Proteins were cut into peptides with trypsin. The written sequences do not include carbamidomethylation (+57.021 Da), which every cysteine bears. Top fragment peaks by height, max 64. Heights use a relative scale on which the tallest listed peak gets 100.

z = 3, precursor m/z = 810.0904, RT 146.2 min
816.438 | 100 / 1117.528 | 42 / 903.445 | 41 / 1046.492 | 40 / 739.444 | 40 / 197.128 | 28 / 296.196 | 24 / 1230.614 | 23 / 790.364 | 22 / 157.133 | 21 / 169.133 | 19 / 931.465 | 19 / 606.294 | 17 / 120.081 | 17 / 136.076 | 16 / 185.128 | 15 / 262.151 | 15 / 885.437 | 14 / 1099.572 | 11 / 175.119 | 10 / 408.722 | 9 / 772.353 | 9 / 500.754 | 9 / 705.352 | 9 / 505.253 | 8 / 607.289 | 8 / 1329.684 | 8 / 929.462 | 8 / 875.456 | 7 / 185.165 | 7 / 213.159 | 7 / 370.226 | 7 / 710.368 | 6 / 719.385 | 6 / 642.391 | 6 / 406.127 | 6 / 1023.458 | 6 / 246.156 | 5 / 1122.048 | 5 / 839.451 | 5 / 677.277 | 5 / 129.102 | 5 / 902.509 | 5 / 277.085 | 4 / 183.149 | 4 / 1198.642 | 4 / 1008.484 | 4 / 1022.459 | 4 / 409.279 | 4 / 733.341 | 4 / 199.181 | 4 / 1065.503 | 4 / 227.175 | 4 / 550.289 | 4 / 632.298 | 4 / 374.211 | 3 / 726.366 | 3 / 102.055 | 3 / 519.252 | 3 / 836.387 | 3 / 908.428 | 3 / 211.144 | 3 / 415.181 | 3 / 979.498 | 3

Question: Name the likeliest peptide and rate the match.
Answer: LLM(+15.99)EETGIPVVIADDPLTCVAR
Confidence: almost certain, 99%

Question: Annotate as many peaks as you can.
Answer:
816.438: y7
1117.528: y10
903.445: b8
1046.492: y9
197.128: internal-PV
296.196: internal-PVV
1230.614: y11
790.364: b7
157.133: internal-IA-CO
169.133: internal-PV-CO
931.465: y8
185.128: internal-IA
885.437: b8-H2O
1099.572: b10
175.119: y1
408.722: y7 2+
772.353: b7-H2O
705.352: a6
505.253: y4
1329.684: y12
875.456: a8
185.165: internal-VI-CO
213.159: internal-VI
719.385: y6
406.127: internal-M(+15.99)EE
246.156: y2
839.451: y16-H2O 2+
277.085: internal-M(+15.99)E
183.149: internal-IP-CO
1198.642: b11
409.279: internal-IPVV
733.341: b6
199.181: a2
227.175: b2
632.298: b5
374.211: b3
726.366: b7-CH4SO
102.055: imm E
211.144: internal-IP
415.181: internal-IADD

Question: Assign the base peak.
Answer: The m/z 816.438 peak is y7, meaning the last 7 residues (PLTCVAR), charge 1+.